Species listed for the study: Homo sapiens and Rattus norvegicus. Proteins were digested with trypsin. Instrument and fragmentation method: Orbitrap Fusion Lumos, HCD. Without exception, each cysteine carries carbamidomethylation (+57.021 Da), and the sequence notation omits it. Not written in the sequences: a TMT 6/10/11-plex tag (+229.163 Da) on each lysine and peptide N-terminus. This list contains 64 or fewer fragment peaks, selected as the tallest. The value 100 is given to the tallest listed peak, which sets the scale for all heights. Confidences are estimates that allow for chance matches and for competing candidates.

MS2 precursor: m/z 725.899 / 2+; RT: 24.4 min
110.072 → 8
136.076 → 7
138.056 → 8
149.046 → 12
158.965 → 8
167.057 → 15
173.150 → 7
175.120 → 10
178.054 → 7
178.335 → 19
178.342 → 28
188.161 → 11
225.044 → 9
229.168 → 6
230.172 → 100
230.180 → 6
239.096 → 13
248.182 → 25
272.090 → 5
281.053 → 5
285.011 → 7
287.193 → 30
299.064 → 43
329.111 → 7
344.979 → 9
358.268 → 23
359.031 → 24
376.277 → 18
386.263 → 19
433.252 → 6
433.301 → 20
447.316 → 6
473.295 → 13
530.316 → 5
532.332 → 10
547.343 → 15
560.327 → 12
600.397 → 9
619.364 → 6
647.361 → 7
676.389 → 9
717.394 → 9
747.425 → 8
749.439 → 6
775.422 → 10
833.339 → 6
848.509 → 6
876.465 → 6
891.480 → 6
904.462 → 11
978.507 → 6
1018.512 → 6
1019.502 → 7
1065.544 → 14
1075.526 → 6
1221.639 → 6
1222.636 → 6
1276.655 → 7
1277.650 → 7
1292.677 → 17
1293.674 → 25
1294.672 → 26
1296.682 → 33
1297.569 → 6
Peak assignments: 376.277 is y1 +K | 433.301 is y2 +G | 547.343 is y3 +N | 676.389 is y4 +E | 891.480 is y6 +SQ | 978.507 is y7 +S | 1065.544 is y8 +S | 287.193 is b1 +G | 386.263 is b2 +V | 473.295 is b3 +S | 560.327 is b4 +S | 647.361 is b5 +S | 775.422 is b6 +Q | 904.462 is b7 +E | 1018.512 is b8 +N | 1075.526 is b9 +G | 530.316 is y3-NH3 | 358.268 is a2 | 532.332 is a4 | 619.364 is a5 | 747.425 is a6 | 876.465 is a7 | 717.394 is precursor-NH3²⁺ | 230.172 is whole tag
Suggested sequence: GVSSSQENGK
Conf.: near certain, 99%
Modified residues: only the fixed ones
Molecular formula: C54[13C]8H105N15[15N]2O22
Calculated mass: 1449.7829 Da
Share of listed intensity explained: 44%
Bond coverage: 9 of 9
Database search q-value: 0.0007
Protein's organism: Homo sapiens
Order not fixed by the main ion series: none